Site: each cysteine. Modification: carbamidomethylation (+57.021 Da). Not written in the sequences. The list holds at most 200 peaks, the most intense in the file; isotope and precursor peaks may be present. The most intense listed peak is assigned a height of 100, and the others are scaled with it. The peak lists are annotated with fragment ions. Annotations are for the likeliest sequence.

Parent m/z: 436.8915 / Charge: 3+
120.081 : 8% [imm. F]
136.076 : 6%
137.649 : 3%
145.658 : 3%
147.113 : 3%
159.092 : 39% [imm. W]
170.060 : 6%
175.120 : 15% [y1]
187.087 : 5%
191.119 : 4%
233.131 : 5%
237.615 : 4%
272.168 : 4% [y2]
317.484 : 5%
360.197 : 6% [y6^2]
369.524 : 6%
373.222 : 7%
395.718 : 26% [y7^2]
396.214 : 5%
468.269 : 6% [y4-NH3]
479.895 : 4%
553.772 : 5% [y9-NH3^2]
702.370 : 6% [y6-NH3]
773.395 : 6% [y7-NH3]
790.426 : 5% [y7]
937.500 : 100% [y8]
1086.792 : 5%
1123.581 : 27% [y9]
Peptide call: GGAWFASFGRPR
Reliability: 99%
Mods: none
Chemical formula: C61H85N19O14
Theoretical neutral mass: 1307.6523 Da
Cleavages seen: 6 of 11
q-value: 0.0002
Source protein: NADH dehydrogenase [ubiquinone] flavoprotein 1, mitochondrial (LOC113501038, A0A7E5WCD1)
Location: 270-281
Taxon: Trichoplusia ni

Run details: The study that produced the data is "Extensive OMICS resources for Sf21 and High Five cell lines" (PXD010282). Organisms in this study: Spodoptera frugiperda and Trichoplusia ni. Sample details: strain: High Five; material: cells; extract: tryptic peptides, high pH reversed-phase prefractionated; method: MaxQuant Andromeda peak list, HCD FTMS. The proteins had been digested by trypsin. Fragments with a clear isotope pattern were recalculated as singly charged ions.